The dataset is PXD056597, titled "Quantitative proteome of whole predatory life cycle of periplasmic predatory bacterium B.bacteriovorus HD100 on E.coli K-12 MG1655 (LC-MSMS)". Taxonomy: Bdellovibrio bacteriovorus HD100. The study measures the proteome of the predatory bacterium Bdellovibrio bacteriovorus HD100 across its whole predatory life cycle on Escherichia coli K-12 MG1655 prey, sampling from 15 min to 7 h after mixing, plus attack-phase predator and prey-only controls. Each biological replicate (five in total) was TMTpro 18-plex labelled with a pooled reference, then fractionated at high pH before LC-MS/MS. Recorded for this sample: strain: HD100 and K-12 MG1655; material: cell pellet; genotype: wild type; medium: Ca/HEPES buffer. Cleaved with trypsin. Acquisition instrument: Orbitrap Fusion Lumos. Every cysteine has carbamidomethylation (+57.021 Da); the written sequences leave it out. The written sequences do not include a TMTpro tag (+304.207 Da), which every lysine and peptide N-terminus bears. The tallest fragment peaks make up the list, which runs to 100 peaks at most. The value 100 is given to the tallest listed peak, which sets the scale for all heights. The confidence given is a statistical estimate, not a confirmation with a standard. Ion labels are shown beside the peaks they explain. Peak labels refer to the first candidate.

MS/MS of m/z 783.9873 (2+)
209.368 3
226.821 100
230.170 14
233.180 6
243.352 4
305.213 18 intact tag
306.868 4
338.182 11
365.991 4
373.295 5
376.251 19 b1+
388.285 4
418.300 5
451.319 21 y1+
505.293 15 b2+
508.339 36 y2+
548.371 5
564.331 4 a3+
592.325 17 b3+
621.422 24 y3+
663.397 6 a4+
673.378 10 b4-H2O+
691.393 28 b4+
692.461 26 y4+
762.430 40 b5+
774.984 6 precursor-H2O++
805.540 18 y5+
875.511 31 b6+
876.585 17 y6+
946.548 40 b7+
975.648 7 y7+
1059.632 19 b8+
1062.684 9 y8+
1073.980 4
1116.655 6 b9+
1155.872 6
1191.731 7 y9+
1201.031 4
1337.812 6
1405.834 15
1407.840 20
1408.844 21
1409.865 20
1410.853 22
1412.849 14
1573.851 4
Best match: AESVALALGK (prob. 99%)
Calculated mass: 1565.9638 Da
Matched intensity: 58%
From protein: Probable acylneuraminate cytidylyltransferase (neuA, Q6MME8)
Organism: Bdellovibrio bacteriovorus
Observed mass: 1565.960 Da
Residues the ladder does not order: none